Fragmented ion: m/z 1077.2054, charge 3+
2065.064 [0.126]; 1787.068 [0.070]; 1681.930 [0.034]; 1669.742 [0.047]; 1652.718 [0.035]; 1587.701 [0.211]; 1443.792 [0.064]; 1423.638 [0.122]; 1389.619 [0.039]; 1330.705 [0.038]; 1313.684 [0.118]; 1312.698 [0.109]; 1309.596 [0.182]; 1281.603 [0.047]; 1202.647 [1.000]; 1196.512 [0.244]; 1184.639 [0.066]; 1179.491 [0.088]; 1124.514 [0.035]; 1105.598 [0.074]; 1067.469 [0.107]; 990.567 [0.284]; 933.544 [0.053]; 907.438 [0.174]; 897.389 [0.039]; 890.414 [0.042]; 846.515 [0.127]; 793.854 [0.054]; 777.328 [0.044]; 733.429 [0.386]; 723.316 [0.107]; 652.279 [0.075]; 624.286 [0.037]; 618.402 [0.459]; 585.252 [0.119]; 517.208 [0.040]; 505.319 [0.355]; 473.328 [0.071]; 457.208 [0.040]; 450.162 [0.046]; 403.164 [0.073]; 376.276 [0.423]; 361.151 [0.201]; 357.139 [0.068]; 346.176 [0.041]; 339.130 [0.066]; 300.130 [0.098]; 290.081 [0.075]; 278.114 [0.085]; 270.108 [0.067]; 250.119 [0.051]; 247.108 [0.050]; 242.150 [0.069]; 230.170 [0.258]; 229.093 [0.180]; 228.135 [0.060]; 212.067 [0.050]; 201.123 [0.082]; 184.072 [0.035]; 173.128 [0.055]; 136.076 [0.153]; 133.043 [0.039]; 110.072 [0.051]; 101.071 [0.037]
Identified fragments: 1202.647 y9 | 618.402 y3 | 376.276 y1 | 733.429 y4 | 505.319 y2 | 990.567 y7 | 230.170 intact tag | 1196.512 b12 | 1309.596 b13 | 229.093 b2 | 907.438 b10 | 136.076 immonium Y | 846.515 y5 | 1423.638 b14 | 585.252 internal PDGSID | 1313.684 y10-17 | 1312.698 y10-18 | 1067.469 b11 | 723.316 b8 | 300.130 b3 | 1179.491 b12-17 | 278.114 internal NY | 201.123 internal TV | 290.081 internal C(cam)E | 652.279 b7 | 1105.598 y8 | 403.164 internal LC(cam)E | 242.150 internal LQ | 357.139 internal PDGS | 270.108 internal PDG | 1184.639 y9-18 | 1443.792 y11 | 228.135 internal LN | 173.128 internal TV-28 | 793.854 b15^2 | 933.544 y6 | 110.072 immonium H | 250.119 internal NY-28 | 212.067 b2-17 | 1669.742 b16-18 | 1281.603 a13 | 777.328 b9-17 | 890.414 b10-17 | 517.208 internal C(cam)ELN | 133.043 immonium C(cam) | 1330.705 y10 | 624.286 a7 | 101.071 immonium Q
Candidates:
1) NNAGTGHAALC(cam)ELNYTVLQPDGSIDIEK(tmt) [firm]
Modified residues: carbamidomethylation on C11 and a TMT 6/10/11-plex tag on K28
Theoretical neutral mass: 3228.5924 Da
Bond coverage: 21 of 27
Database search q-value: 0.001
Protein match: Probable malate:quinone oxidoreductase 2 (mqo2, P65424)
Taxon: Staphylococcus aureus
Neutral mass: 3228.594 Da
Residues the ladder does not order: G4-H7, A9-L10, T16-V17

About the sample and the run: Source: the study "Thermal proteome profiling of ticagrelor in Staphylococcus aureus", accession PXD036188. The sample is from Staphylococcus aureus. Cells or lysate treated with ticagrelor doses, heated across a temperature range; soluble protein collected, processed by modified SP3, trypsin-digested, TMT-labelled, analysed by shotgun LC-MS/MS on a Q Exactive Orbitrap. Digestion was done with trypsin. Analysis was carried out on Q Exactive.